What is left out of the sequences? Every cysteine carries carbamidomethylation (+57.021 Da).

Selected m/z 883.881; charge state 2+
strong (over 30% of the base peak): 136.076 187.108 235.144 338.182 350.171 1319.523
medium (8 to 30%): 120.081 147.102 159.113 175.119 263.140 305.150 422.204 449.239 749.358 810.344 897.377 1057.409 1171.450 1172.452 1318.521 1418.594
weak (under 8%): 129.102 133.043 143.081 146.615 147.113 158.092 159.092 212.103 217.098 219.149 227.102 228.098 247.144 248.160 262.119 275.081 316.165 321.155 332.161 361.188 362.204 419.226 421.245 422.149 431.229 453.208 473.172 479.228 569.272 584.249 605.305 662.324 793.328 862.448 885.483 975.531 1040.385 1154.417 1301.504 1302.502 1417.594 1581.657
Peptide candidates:
- SVYVFNCSPEMDYR, 0.99
Mods: only the fixed ones
Chemical formula: C77H111N19O25S2
Bonds covered: 11 of 13
Measured neutral mass: 1765.747 Da
Order not shown by the fragments: S1-V2, P9-E10
Ions assigned:
* 120.081 = imm F
* 133.043 = imm C(cam)
* 136.076 = imm Y
* 158.092 = y1-NH3
* 159.113 = a2
* 175.119 = y1
* 187.108 = b2
* 219.149 = int(VF-CO)
* 227.102 = int(PE)
* 235.144 = int(VY-CO)
* 247.144 = int(VF)
* 262.119 = int(FN)
* 263.140 = int(VY)
* 275.081 = int(NC)
* 321.155 = y2-NH3
* 332.161 = b3-H2O
* 338.182 = y2
* 350.171 = b3
* 361.188 = int(VFN)
* 421.245 = a4
* 422.149 = int(FNC)
* 431.229 = b4-H2O
* 449.239 = b4
* 453.208 = y3
* 473.172 = int(PEMD)
* 584.249 = y4
* 810.344 = y6
* 897.377 = y7
* 1040.385 = y8-NH3
* 1057.409 = y8
* 1154.417 = y9-NH3
* 1171.450 = y9
* 1172.452 = y9 13C
* 1318.521 = y10
* 1417.594 = y11

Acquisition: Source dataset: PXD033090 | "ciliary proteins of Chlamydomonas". The material is from Chlamydomonas reinhardtii. Sample details: strain: 21gr (CC-1690, mt+); genotype: wild type; material: cilia. Digestion protease: trypsin. Setup: Q Exactive HF, HCD.